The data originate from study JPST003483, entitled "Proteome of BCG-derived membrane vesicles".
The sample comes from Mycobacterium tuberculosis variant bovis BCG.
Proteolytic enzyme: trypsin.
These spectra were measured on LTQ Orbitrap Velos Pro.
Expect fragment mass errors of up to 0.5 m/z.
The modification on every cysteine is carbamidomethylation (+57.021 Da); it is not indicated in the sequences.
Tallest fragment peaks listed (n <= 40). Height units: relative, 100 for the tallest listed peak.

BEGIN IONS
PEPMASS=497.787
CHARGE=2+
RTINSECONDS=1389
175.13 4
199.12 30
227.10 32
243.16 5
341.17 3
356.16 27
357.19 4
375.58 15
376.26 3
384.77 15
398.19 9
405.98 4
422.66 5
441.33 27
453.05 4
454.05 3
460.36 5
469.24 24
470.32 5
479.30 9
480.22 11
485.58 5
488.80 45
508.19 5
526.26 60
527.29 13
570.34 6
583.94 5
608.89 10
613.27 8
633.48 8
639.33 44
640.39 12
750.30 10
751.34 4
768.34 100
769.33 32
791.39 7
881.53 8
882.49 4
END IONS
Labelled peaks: 341.17 (y3 +HGK), 398.19 (y4 +G), 526.26 (y6 +GA), 639.33 (y7 +L), 768.34 (y8 +E), 384.77 (y8^2+), 881.53 (y9 +L), 227.10 (b2 +IL), 356.16 (b3 +E), 791.39 (b8), 750.30 (y8-18), 199.12 (a2), 441.33 (y9^2+ or a4), 469.24 (y5 or b4), 488.80 (precursor-18^2+), 357.19 (b3 isotope), 527.29 (y6 isotope), 640.39 (y7 isotope), 769.33 (y8 isotope), 882.49 (y9 isotope)
Best match: ILELGAGHGK - confident
Modified residues: none | Calculated monoisotopic mass: 993.5607 Da | Bond coverage: 7 of 9 | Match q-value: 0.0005 | Order not shown by the fragments: G5-A6, G9-K10